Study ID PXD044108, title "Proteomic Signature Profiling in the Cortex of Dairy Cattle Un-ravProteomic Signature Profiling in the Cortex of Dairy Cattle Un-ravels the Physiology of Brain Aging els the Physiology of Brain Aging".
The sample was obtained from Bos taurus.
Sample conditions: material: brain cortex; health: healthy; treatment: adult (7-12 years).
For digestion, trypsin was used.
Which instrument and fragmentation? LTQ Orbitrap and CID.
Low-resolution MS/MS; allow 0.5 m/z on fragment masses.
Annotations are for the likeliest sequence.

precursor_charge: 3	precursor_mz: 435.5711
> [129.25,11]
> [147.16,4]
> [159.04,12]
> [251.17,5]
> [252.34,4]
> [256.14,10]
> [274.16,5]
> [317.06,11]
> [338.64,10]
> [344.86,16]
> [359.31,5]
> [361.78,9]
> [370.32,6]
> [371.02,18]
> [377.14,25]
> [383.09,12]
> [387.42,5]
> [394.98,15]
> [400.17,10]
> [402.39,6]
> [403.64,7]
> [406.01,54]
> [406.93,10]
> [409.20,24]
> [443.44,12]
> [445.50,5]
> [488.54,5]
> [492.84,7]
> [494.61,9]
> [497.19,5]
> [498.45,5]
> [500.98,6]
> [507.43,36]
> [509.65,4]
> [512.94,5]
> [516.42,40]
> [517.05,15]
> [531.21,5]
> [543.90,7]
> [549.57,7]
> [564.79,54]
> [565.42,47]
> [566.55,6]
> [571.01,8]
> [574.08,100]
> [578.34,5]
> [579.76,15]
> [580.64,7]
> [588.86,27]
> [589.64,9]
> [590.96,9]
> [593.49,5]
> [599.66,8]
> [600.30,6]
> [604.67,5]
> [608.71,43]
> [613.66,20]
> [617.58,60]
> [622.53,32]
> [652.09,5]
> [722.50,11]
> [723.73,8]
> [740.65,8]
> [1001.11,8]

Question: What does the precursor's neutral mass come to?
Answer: Subtract 1.00728 from the m/z and multiply the result by 3: 1303.691 Da.

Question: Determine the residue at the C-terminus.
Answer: That is lysine (K).

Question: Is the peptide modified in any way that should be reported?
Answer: No, none to report.

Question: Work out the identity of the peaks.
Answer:
147.16,y1 +K
317.06,y3 +GL
371.02,y7^2
516.42,y9^2 +YK
574.08,y10^2 +D
383.09,y10^3
617.58,y11^2 +S
159.04,b2 +AS
274.16,b3 +D
652.09,b6 +YKS
494.61,b9^2 +AHK
579.76,b11^2 +GL
507.43,y9-18^2
256.14,b3-18
361.78,y7-18^2 or b7^2

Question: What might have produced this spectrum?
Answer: ASDYKSAHKGLK, 99%

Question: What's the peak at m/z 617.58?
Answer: That's y11^2 at m/z 617.58, in other words the last 11 residues (SDYKSAHKGLK), charge 2+.

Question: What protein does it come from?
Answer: Myelin basic protein (MBP, P02687), residues 130 to 141.

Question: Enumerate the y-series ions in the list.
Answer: y1, y3, y7, y9, y10 and y11.

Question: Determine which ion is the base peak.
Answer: The peak at m/z 574.08 is the ion y10^2, which here means the last 10 residues (DYKSAHKGLK), charge 2+.